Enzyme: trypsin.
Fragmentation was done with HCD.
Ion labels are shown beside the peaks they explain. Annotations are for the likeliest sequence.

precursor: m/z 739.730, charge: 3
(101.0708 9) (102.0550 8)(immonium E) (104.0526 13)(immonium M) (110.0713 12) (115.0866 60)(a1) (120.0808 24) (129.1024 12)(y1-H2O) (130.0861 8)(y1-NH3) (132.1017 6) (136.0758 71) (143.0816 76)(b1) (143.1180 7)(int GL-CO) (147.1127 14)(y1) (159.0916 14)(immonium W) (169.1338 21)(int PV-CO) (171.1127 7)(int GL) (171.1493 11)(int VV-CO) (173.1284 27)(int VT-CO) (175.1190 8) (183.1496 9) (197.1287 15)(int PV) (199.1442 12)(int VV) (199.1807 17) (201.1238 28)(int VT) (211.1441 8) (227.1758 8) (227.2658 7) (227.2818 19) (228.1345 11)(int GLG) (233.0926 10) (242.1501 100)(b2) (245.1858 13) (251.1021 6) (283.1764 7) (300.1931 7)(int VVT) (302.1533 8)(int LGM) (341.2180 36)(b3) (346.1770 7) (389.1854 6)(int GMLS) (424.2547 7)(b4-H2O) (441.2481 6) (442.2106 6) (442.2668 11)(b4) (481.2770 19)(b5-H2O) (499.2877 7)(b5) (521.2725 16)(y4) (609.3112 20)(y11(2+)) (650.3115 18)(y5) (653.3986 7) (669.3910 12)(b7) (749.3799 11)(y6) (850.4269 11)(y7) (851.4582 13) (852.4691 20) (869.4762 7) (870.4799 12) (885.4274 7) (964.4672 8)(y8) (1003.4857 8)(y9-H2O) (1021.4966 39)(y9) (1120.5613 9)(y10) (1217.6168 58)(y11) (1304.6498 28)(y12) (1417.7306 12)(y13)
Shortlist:
1) (+43.01)-VVVTGLGMLSPVGNTVESTWK, 0.90
PTMs: carbamylation on the N-terminus; Elemental formula: C98H161N25O31S; Monoisotopic mass: 2216.1511 Da; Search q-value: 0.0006; Order taken from the database: L6-G7, S18-W20